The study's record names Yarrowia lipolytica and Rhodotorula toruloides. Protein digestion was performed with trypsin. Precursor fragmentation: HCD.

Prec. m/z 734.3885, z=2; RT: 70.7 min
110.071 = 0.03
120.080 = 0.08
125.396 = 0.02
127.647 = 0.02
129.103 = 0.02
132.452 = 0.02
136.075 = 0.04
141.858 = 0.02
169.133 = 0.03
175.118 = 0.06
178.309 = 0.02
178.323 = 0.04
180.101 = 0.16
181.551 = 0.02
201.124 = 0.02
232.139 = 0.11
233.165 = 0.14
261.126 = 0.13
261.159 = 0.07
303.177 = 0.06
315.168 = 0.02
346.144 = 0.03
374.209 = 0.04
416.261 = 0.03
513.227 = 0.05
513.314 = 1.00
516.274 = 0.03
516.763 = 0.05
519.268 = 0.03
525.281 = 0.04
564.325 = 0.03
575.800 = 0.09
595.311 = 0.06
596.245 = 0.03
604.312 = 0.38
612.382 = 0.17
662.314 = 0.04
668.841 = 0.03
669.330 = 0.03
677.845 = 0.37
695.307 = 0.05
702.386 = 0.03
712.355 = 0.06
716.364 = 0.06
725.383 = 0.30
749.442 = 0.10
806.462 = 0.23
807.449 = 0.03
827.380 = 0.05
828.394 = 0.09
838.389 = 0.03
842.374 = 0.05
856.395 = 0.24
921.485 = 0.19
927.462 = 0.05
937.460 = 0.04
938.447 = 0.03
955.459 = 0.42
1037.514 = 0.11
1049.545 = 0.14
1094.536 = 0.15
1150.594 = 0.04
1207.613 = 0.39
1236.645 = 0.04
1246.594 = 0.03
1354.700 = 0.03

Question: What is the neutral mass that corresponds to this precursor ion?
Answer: Evaluating 2 × (m/z − 1.00728) gives 1466.762 Da.

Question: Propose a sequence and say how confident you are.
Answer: IFGTQDGHVPLAGR
Probability correct: 0.99

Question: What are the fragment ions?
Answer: [(110.071, "imm(H)"), (120.080, "imm(F)"), (175.118, "y1"), (232.139, "y2"), (233.165, "a2"), (261.159, "b2"), (303.177, "y3"), (416.261, "y4"), (513.314, "y5"), (516.274, "y10-H2O(2+)"), (516.763, "y10-NH3(2+)"), (525.281, "y10(2+)"), (575.800, "y11(2+)"), (595.311, "y12-H2O(2+)"), (604.312, "y12(2+)"), (612.382, "y6"), (662.314, "b6"), (668.841, "y13-H2O(2+)"), (669.330, "y13-NH3(2+)"), (677.845, "y13(2+)"), (725.383, "prec-H2O(2+)"), (749.442, "y7"), (806.462, "y8"), (828.394, "a8"), (838.389, "b8-H2O"), (856.395, "b8"), (921.485, "y9"), (927.462, "a9"), (955.459, "b9"), (1049.545, "y10"), (1150.594, "y11"), (1207.613, "y12"), (1236.645, "b12")]

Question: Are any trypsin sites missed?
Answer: The peptide contains none.

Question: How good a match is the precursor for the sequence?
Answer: Referenced to the computed m/z of 734.3888, the error is -0.4 ppm.